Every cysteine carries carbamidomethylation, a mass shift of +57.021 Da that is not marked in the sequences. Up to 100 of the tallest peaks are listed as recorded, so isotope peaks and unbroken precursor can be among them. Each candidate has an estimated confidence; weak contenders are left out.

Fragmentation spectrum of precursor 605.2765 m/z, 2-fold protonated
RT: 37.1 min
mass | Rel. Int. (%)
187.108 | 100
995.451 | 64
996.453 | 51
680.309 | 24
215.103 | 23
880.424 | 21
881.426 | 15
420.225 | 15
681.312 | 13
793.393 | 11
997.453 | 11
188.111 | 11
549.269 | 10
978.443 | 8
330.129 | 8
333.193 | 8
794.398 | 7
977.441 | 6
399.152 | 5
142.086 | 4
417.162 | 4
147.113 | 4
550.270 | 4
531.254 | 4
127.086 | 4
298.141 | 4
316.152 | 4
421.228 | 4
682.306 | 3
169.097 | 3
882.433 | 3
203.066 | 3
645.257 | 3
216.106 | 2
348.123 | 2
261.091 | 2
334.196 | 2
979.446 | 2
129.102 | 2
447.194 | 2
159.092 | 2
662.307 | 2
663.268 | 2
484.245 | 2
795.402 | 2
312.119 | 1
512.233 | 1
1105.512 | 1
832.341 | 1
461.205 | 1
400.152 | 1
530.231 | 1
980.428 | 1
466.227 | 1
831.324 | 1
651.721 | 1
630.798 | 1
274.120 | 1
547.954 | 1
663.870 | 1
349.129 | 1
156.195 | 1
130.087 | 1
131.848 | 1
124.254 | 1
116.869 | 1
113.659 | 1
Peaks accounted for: 147.113 [y1]; 333.193 [y2]; 420.225 [y3]; 549.269 [y4]; 680.309 [y5]; 793.393 [y6]; 880.424 [y7]; 995.451 [y8]; 215.103 [b2]; 330.129 [b3]; 417.162 [b4]; 129.102 [y1-H2O]; 130.087 [y1-NH3]; 531.254 [y4-H2O]; 977.441 [y8-H2O]; 312.119 [b3-H2O]; 399.152 [b4-H2O]; 512.233 [b5-H2O]; 187.108 [a2]; 203.066 [internal DS]; 261.091 [internal ME]; 274.120 [internal SW]; 298.141 [internal DSL-H2O]; 316.152 [internal DSL]; 348.123 [internal MES]; 447.194 [internal DSLM]; 461.205 [internal SLME]; 159.092 [immonium W]; 188.111 [a2 isotope]; 216.106 [b2 isotope]; 334.196 [y2 isotope]; 349.129 [internal MES isotope]; 400.152 [b4-H2O isotope]; 421.228 [y3 isotope]; 550.270 [y4 isotope]; 681.312 [y5 isotope]; 794.398 [y6 isotope]; 795.402 [y6 2nd isotope]; 881.426 [y7 isotope]; 882.433 [y7 2nd isotope]; 996.453 [y8 isotope]; 997.453 [y8 2nd isotope]
Hits:
1) DVDSLMESWK - 99%
Modifications: none; Calculated mass: 1208.5383 Da; Intensity explained: 90%; Cleavages seen: 8 of 9; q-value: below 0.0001

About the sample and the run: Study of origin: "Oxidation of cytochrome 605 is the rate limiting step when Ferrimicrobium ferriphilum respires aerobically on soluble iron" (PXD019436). The sample was taken from Ferrimicrobium acidiphilum DSM 19497. Conditions of this sample: strain: DSM 19497; material: cells. The digestion used trypsin. Instrument and fragmentation method: Orbitrap Fusion, HCD.